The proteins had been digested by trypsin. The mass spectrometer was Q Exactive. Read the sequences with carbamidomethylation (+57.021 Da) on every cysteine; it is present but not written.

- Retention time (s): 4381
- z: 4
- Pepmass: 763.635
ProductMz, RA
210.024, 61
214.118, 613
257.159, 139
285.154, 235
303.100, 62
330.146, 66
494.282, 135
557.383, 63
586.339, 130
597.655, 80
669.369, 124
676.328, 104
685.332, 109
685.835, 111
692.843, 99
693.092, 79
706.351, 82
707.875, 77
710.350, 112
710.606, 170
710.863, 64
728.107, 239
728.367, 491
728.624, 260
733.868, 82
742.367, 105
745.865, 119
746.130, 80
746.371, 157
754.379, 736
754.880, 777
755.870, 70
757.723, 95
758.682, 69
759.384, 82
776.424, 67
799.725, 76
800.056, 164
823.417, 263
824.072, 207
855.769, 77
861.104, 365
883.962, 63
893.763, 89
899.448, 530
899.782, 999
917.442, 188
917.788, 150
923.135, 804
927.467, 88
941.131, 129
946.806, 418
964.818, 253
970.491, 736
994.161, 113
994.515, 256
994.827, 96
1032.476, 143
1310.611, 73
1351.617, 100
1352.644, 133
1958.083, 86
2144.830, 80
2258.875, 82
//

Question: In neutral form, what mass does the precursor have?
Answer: 3050.511 Da. Working: subtract the proton mass 1.00728 from the m/z, then multiply by 4.

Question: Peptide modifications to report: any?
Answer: No, there is none to report.

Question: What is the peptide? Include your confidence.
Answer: AAAAADLANRSGESNTHQDIEEKDRLLR (prob. 0.99)

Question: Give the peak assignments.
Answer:
557.383: y4
586.339: y9++
707.875: y11++
776.424: y12++
883.962: y14++
927.467: y15++
799.725: y20+++
823.417: y21+++
861.104: y22+++
899.448: y23+++
923.135: y24+++
946.806: y25+++
970.491: y26+++
994.161: y27+++
214.118: b3
285.154: b4
994.515: b11-H2O
257.159: a4
759.384: p-NH3++++
800.056: y20+++ M+1
899.782: y23+++ M+1

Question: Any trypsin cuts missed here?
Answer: 3, located after R10, K23 and R25.

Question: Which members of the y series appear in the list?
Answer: y4, y9, y11, y12, y14, y15, y20, y21, y22, y23, y24, y25, y26 and y27.

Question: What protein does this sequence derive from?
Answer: ATP-dependent clpX-like chaperone, mitochondrial (CLPX, O76031, Homo sapiens), residues 453 to 480; the same sequence is also encoded elsewhere (other genes: 1).